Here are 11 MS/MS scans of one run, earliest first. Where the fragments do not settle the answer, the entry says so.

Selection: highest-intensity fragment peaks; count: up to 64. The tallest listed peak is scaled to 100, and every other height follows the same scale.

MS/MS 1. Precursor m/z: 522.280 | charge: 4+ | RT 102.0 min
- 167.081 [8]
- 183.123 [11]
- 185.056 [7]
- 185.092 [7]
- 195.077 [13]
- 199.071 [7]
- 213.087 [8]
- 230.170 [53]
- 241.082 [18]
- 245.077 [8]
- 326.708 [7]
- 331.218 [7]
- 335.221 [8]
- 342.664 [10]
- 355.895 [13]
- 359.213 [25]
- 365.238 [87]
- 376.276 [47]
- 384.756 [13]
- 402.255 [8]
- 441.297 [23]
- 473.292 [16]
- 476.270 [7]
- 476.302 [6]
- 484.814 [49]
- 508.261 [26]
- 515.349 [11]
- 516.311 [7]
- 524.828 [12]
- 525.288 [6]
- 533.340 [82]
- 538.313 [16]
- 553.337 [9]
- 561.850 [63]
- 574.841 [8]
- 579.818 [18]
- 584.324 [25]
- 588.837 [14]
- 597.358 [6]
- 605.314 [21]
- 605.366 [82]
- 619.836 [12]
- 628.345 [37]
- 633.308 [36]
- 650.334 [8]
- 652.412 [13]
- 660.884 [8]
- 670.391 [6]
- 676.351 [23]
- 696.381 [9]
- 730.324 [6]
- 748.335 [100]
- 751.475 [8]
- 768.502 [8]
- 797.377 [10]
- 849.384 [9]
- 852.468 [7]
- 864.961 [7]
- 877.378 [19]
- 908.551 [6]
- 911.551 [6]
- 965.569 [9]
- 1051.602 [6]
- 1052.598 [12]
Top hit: [+229.1629]-Q[-17.0265]EYDESGPSIVHRK[+229.1629]
Confidence: 0.70
Annotated peaks: 376.276 y1, 335.221 y3++, 768.502 y4, 384.756 y4++, 441.297 y5++, 484.814 y6++, 533.340 y7++, 355.895 y7+++, 561.850 y8++, 605.366 y9++, 633.308 b3, 748.335 b4, 877.378 b5, 515.349 y2-NH3, 652.412 y3-NH3, 326.708 y3-NH3++, 751.475 y4-NH3, 476.302 y6-NH3++, 524.828 y7-NH3++, 553.337 y8-NH3++, 660.884 y10-H2O++, 730.324 b4-H2O, 605.314 a3, 849.384 a5, 167.081 internal PS-H2O, 185.092 internal PS, 245.077 internal DE, 230.170 whole tag

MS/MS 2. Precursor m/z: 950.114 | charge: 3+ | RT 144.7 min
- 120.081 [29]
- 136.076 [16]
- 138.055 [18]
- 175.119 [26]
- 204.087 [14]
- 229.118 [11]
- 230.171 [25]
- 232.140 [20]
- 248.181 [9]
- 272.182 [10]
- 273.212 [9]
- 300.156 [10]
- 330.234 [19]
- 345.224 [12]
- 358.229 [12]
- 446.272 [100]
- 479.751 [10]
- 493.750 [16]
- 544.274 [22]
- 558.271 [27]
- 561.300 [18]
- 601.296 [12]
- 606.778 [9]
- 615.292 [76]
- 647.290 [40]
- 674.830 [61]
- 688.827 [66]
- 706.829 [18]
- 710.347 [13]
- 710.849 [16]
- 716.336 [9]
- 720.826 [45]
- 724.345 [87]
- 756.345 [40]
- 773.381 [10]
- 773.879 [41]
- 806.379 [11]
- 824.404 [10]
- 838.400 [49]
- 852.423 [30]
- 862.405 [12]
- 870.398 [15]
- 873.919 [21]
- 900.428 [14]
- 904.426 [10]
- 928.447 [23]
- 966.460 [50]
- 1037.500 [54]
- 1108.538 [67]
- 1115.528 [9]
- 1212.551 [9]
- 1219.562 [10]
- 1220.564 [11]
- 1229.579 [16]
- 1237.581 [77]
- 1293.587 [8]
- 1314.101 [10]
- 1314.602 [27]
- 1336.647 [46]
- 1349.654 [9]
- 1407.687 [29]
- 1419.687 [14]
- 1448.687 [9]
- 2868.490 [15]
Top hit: [+229.1629]-QM[+15.9949]REMEENFAVEAANYQDTIGR with an M+1 precursor
Confidence: 0.70
Next best: [+229.1629]-QMREM[+15.9949]EENFAVEAANYQDTIGR with an M+1 precursor (0.25)
Positional isomers that this scan does not fully resolve.
Annotated peaks, assuming the first: 175.119 y1, 232.140 y2, 345.224 y3, 446.272 y4, 561.300 y5, 852.423 y7, 966.460 y8, 1037.500 y9, 1108.538 y10, 1237.581 y11, 1336.647 y12, 1407.687 y13, 358.229 b1, 1293.587 b8, 647.290 b8++, 720.826 b9++, 756.345 b10++, 870.398 b12++, 544.274 y5-NH3, 1219.562 y11-H2O, 1220.564 y11-NH3, 773.381 b4-NH3, 904.426 b5-NH3, 1115.528 b7-CH4SO, 1229.579 b8-CH4SO, 330.234 a1, 928.447 parent-CH4SO+++, 229.118 internal VE, 300.156 internal AVE, 120.081 imm F, 136.076 imm Y, 230.171 whole tag

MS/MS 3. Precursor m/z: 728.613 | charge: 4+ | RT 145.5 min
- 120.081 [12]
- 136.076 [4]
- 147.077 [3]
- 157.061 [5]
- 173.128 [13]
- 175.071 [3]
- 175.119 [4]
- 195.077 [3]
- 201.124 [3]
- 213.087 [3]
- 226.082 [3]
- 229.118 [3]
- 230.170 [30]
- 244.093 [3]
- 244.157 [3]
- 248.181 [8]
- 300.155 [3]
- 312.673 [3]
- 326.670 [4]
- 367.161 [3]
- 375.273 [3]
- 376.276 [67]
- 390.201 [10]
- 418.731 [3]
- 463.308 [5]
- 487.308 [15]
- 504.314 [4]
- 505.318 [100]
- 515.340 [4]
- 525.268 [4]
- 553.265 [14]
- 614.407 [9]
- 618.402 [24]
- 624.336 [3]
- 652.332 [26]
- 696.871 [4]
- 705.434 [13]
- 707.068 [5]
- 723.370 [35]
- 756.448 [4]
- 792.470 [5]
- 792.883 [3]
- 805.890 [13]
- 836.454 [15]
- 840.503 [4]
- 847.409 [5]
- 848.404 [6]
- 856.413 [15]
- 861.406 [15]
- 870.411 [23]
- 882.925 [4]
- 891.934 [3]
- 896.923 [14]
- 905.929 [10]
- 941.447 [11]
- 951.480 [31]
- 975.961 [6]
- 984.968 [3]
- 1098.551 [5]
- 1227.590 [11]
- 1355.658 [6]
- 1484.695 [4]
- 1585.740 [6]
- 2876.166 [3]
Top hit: [+229.1629]-C[+57.0215]YVALDFEQEM[+15.9949]ATAASSSSLEK[+229.1629]
Confidence: 0.90
Formula: C119[13C]8H201N27[15N]2O44S2
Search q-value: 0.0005
Annotated peaks: 376.276 y1, 505.318 y2, 618.402 y3, 705.434 y4, 792.470 y5, 390.201 b1, 553.265 b2, 652.332 b3, 723.370 b4, 836.454 b5, 951.480 b6, 1098.551 b7, 1227.590 b8, 1355.658 b9, 1484.695 b10, 487.308 y2-H2O, 244.157 y2-H2O++, 525.268 a2, 624.336 a3, 147.077 internal SS-CO, 157.061 internal SS-H2O, 173.128 internal SL-CO, 175.071 internal SS, 201.124 internal SL, 229.118 internal LD, 300.155 internal ALD, 120.081 imm F, 136.076 imm Y, 230.170 whole tag

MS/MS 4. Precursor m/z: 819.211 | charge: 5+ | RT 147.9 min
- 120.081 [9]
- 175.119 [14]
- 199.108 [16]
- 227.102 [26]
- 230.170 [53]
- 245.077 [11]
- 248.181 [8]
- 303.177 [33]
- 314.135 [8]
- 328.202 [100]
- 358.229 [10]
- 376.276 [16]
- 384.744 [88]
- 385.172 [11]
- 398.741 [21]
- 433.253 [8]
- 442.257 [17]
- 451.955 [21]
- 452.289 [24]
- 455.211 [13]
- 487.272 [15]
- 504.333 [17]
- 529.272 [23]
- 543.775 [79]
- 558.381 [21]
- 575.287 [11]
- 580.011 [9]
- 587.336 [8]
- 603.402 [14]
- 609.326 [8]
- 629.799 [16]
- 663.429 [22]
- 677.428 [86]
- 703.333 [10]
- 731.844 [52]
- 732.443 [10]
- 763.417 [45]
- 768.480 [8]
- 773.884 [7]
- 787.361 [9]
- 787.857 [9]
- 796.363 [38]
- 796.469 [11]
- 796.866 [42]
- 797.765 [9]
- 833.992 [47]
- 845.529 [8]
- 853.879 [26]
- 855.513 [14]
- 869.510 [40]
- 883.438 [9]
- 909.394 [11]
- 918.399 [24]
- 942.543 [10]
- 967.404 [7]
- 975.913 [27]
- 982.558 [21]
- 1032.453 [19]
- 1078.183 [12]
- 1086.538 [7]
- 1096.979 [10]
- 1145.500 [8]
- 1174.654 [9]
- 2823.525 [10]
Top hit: [+229.1629]-QEM[+15.9949]LLSLK[+229.1629]PSEAPELDEDEGFGDWSQRPEQR with an M+1 precursor
Confidence: 0.95
Formula: C171[13C]8H278N44[15N]2O61S
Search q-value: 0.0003
Annotated peaks: 175.119 y1, 303.177 y2, 529.272 y4, 1086.538 y8, 543.775 y8++, 629.799 y10++, 703.333 y11++, 731.844 y12++, 796.363 y13++, 853.879 y14++, 918.399 y15++, 975.913 y16++, 1032.453 y17++, 1096.979 y18++, 1145.500 y19++, 358.229 b1, 487.272 b2, 883.438 y7-NH3, 787.361 y13-H2O++, 787.857 y13-NH3++, 909.394 y15-H2O++, 967.404 y16-NH3++, 314.135 internal PSE, 385.172 internal PSEA, 455.211 internal PELD, 558.381 internal SLK[+229.1629], 120.081 imm F, 230.170 whole tag, 796.866 y13++ isotope

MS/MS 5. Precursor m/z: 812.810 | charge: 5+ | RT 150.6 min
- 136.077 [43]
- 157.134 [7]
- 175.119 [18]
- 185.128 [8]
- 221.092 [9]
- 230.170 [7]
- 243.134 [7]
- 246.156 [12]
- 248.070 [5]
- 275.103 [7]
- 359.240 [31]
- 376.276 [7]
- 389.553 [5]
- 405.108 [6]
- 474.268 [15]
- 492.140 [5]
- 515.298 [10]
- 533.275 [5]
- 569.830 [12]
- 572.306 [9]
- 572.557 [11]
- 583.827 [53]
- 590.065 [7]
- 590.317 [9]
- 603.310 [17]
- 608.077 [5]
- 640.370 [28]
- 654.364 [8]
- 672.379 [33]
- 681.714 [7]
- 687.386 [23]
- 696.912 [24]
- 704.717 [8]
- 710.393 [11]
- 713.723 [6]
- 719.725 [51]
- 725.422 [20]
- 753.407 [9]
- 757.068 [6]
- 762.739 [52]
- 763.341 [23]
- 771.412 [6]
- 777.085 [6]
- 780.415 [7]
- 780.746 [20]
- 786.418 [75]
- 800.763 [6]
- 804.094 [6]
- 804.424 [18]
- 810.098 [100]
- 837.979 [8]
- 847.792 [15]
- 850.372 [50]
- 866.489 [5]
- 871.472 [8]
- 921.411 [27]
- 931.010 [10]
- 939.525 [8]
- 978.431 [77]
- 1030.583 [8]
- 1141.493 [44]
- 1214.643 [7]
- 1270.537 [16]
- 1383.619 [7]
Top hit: [+229.1629]-STDRVLGAHILGPGAGEM[+15.9949]VNEAALALEYGASC[+57.0215]EDIAR with an M+1 precursor
Confidence: 0.95
Formula: C169[13C]4H281N48[15N]O59S2
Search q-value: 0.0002
Annotated peaks: 175.119 y1, 246.156 y2, 359.240 y3, 474.268 y4, 603.310 y5, 763.341 y6, 850.372 y7, 921.411 y8, 978.431 y9, 1141.493 y10, 1270.537 y11, 1383.619 y12, 533.275 b3, 515.298 b8++, 583.827 b9++, 389.553 b9+++, 640.370 b10++, 696.912 b11++, 725.422 b12++, 837.979 b15++, 866.489 b16++, 931.010 b17++, 157.134 internal AL-CO, 185.128 internal AL, 221.092 internal YG, 243.134 internal LE, 248.070 internal SC[+57.0215], 405.108 internal C[+57.0215]ED, 492.140 internal SC[+57.0215]ED, 136.077 imm Y, 230.170 whole tag

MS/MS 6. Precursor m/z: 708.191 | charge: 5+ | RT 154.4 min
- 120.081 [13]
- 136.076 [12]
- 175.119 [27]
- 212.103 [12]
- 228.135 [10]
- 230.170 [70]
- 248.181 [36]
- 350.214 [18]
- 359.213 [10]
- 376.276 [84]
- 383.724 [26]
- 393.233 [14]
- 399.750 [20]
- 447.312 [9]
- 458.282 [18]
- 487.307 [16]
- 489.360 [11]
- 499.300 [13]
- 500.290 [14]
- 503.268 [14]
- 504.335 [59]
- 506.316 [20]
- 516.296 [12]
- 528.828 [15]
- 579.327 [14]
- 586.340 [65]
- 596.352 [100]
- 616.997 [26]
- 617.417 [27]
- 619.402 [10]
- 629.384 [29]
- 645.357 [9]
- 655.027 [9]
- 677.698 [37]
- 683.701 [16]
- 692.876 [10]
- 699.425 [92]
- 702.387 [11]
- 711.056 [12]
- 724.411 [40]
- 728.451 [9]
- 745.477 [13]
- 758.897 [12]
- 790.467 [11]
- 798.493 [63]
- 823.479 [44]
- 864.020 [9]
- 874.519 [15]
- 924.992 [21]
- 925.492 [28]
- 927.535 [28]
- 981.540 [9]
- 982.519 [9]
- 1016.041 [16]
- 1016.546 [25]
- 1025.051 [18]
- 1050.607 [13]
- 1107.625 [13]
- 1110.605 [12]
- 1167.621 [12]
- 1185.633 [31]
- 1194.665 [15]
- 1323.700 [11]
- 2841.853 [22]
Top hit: [+229.1629]-QGTLHVGDEIREINGISVAN[+0.9840]QTVEQLQK[+229.1629] with an M+1 precursor
Confidence: 0.50
Next best: [+229.1629]-QGTLHVGDEIREINGISVANQTVEQLQK[+229.1629] with an M+2 precursor (0.35)
The extra dalton could be deamidation or an isotope peak.
Annotated peaks, assuming the first: 376.276 y1, 504.335 y2, 617.417 y3, 745.477 y4, 874.519 y5, 516.296 b3, 629.384 b4, 383.724 b5++, 924.992 b15++, 616.997 b15+++, 981.540 b16++, 1025.051 b17++, 683.701 b17+++, 1167.621 b20++, 728.451 y4-NH3, 1016.041 b17-H2O++, 1016.546 b17-NH3++, 230.170 whole tag, 925.492 b15++ isotope

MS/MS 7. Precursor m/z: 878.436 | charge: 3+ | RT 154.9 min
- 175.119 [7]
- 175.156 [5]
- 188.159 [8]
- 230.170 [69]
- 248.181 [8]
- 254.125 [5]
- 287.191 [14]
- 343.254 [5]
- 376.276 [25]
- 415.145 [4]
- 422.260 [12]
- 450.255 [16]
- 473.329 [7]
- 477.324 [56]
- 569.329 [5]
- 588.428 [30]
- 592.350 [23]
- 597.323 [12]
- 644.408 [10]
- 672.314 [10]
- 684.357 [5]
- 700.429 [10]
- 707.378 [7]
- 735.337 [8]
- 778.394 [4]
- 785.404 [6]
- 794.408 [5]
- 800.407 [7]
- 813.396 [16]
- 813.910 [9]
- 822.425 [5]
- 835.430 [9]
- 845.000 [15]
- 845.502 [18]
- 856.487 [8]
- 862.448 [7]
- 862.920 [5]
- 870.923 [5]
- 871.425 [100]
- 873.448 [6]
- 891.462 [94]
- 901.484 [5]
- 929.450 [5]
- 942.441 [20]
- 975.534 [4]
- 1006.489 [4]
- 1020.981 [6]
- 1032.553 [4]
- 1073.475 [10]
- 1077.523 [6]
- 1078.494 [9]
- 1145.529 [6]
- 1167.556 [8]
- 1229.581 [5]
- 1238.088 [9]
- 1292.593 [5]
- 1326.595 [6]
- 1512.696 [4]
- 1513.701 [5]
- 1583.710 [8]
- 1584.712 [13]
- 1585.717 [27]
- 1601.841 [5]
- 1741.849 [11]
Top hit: [+229.1629]-GYFSEEMNRVLADPSDDTK[+229.1629] with an M+1 precursor
Confidence: 0.99
Formula: C108[13C]8H180N26[15N]2O39S
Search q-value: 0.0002
Annotated peaks: 376.276 y1, 477.324 y2, 592.350 y3, 707.378 y4, 794.408 y5, 891.462 y6, 1006.489 y7, 1077.523 y8, 287.191 b1, 450.255 b2, 597.323 b3, 684.357 b4, 813.396 b5, 942.441 b6, 1073.475 b7, 672.314 b9++, 778.394 b11++, 813.910 b12++, 1741.849 b13, 871.425 b13++, 1020.981 b16++, 1078.494 b17++, 873.448 y6-H2O, 1326.595 b9-NH3, 422.260 a2, 569.329 a3, 785.404 a5, 415.145 internal DPSD, 230.170 whole tag

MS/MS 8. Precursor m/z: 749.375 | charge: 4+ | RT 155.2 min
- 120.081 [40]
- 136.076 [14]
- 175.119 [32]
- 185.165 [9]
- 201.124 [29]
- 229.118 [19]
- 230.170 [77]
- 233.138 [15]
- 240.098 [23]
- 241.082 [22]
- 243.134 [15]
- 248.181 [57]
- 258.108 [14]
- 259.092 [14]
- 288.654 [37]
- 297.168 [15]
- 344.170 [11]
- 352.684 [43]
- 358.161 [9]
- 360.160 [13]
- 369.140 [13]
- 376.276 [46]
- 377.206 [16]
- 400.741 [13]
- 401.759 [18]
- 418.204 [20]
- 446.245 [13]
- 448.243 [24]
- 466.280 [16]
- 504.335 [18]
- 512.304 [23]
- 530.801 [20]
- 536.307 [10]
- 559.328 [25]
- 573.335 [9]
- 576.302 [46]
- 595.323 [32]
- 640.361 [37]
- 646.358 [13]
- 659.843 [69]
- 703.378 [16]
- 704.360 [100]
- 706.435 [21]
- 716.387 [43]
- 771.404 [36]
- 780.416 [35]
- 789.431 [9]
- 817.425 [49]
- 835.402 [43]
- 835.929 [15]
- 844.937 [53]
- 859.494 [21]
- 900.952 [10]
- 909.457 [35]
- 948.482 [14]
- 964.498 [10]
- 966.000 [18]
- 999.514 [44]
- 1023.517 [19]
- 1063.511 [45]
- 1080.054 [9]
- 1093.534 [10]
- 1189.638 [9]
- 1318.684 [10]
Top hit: [+229.1629]-M[+15.9949]AQQMLDLEEQLEEEEAARQK[+229.1629] with an M+1 precursor
Confidence: 0.90
Formula: C119[13C]8H211N31[15N]2O45S2
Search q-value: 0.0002
Annotated peaks: 376.276 y1, 504.335 y2, 401.759 y5++, 466.280 y6++, 530.801 y7++, 1189.638 y8, 595.323 y8++, 1318.684 y9, 659.843 y9++, 716.387 y10++, 780.416 y11++, 844.937 y12++, 909.457 y13++, 966.000 y14++, 1023.517 y15++, 1080.054 y16++, 377.206 b1, 448.243 b2, 576.302 b3, 704.360 b4, 835.402 b5, 948.482 b6, 1063.511 b7, 771.404 y11-H2O++, 835.929 y12-H2O++, 900.952 y13-NH3++, 512.304 b3-CH4SO, 640.361 b4-CH4SO, 999.514 b7-CH4SO, 201.124 internal LD-CO, 229.118 internal LD, 240.098 internal EQ-H2O, 241.082 internal EE-H2O, 243.134 internal LE, 258.108 internal EQ, 259.092 internal EE, 358.161 internal DLE, 360.160 internal MLD, 230.170 whole tag

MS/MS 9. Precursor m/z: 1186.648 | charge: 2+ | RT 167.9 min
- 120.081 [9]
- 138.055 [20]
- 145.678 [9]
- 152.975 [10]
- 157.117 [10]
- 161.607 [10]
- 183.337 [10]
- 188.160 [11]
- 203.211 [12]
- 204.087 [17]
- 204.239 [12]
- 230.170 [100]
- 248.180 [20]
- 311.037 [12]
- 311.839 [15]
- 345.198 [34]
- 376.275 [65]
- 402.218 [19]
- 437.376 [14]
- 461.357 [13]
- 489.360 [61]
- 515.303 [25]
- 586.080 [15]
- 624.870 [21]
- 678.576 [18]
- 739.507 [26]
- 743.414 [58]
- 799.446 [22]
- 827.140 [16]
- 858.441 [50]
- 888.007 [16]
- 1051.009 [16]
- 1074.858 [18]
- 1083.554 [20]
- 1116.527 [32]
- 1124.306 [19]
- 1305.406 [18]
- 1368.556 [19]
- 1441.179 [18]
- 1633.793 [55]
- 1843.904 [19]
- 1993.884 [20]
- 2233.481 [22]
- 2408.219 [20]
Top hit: [+229.1629]-DGLLDDEEFALAN[+0.9840]HLIK[+229.1629]
Confidence: 0.55
Next best: [+229.1629]-DGLLDDEEFALANHLIK[+229.1629] with an M+1 precursor (0.35)
The extra dalton could be deamidation or an isotope peak.
Annotated peaks, assuming the first: 376.275 y1, 489.360 y2, 739.507 y4, 345.198 b1, 402.218 b2, 515.303 b3, 743.414 b5, 858.441 b6, 1116.527 b8, 1633.793 b13, 120.081 imm F, 230.170 whole tag

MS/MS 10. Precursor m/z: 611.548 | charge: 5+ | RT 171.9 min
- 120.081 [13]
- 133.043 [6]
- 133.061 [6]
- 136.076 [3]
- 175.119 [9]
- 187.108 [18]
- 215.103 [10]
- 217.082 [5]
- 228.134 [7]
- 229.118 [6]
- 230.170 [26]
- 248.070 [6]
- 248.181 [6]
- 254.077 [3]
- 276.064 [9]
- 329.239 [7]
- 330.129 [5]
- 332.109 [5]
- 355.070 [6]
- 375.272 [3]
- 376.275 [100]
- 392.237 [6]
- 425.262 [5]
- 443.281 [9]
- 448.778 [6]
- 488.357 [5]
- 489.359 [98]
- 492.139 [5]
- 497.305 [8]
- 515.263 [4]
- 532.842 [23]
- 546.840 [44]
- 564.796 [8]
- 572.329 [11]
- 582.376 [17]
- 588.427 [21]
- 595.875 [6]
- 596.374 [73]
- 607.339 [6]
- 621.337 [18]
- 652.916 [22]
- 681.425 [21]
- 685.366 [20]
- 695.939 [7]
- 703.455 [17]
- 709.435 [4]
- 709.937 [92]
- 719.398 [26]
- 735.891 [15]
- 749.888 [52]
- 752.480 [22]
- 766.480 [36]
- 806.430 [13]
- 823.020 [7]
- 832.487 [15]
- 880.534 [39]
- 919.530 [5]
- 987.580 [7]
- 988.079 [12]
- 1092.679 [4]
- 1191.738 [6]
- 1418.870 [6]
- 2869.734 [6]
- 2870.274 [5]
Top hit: [+229.1629]-VNPSRLPVVIGGLLDVDC[+57.0215]SEDVIK[+229.1629] with an M+1 precursor
Confidence: 0.99
Formula: C129[13C]8H232N32[15N]2O41S
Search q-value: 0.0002
Annotated peaks: 376.275 y1, 489.359 y2, 588.427 y3, 703.455 y4, 919.530 y6, 329.239 b1, 443.281 b2, 392.237 b5++, 448.778 b6++, 497.305 b7++, 1092.679 b8, 546.840 b8++, 1191.738 b9, 596.374 b9++, 652.916 b10++, 681.425 b11++, 1418.870 b12, 709.937 b12++, 766.480 b13++, 823.020 b14++, 880.534 b15++, 987.580 b17++, 187.108 internal DV-CO, 215.103 internal DV, 217.082 internal SE, 228.134 internal IGG, 229.118 internal LD, 248.070 internal C[+57.0215]S, 276.064 internal DC[+57.0215], 330.129 internal DVD, 332.109 internal SED, 492.139 internal DC[+57.0215]SE, 133.043 imm C(cam), 230.170 whole tag, 988.079 b17++ isotope

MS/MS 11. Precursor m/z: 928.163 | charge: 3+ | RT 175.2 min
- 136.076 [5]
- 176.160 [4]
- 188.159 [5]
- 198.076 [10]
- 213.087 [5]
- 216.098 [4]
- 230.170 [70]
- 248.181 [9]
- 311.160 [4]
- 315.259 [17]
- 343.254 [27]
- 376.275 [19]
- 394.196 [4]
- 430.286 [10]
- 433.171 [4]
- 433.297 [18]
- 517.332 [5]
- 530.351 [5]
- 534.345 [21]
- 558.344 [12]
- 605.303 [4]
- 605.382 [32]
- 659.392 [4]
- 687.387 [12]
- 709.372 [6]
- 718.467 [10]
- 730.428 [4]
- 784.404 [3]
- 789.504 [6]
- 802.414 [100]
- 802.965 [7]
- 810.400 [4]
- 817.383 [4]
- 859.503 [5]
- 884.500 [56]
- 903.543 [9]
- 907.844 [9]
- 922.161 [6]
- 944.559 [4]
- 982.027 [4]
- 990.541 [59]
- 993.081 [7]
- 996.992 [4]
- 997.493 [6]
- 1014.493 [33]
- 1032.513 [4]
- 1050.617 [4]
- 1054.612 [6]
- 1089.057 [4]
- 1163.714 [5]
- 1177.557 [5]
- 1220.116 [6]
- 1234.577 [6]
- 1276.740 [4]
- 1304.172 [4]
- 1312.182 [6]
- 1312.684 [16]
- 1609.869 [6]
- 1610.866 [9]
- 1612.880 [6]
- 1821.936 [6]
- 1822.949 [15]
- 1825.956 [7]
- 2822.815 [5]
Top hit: [+229.1629]-LSQEDPDYGIRDLFNAIATGK[+229.1629] with an M+1 precursor
Confidence: 0.99
Formula: C118[13C]8H199N29[15N]2O39
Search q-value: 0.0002
Annotated peaks: 376.275 y1, 433.297 y2, 534.345 y3, 605.382 y4, 718.467 y5, 789.504 y6, 903.543 y7, 1050.617 y8, 802.965 y13++, 884.500 y14++, 990.541 y16++, 1220.116 y20++, 343.254 b1, 430.286 b2, 558.344 b3, 687.387 b4, 802.414 b5, 1014.493 b7, 1177.557 b8, 1234.577 b9, 996.992 b15++, 1032.513 b16++, 1089.057 b17++, 982.027 y16-NH3++, 784.404 b5-H2O, 315.259 a1, 530.351 a3, 659.392 a4, 922.161 parent-NH3+++, 213.087 internal DP, 216.098 internal SQ, 433.171 internal PDYG, 136.076 imm Y, 230.170 whole tag, 997.493 b15++ isotope

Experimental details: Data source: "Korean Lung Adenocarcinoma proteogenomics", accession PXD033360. Taxonomy: Homo sapiens. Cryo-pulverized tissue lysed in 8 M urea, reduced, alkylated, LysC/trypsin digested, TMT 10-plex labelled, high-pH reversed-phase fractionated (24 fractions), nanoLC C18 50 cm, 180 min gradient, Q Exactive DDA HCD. Sample conditions: material: lung tissue; clinical group: never-smoker lung adenocarcinoma without EGFR or ALK alteration; extract: tryptic peptides, high-pH reversed-phase fraction, global proteome; fraction: 10. The peptides result from digestion with trypsin. Acquired on Q Exactive with HCD.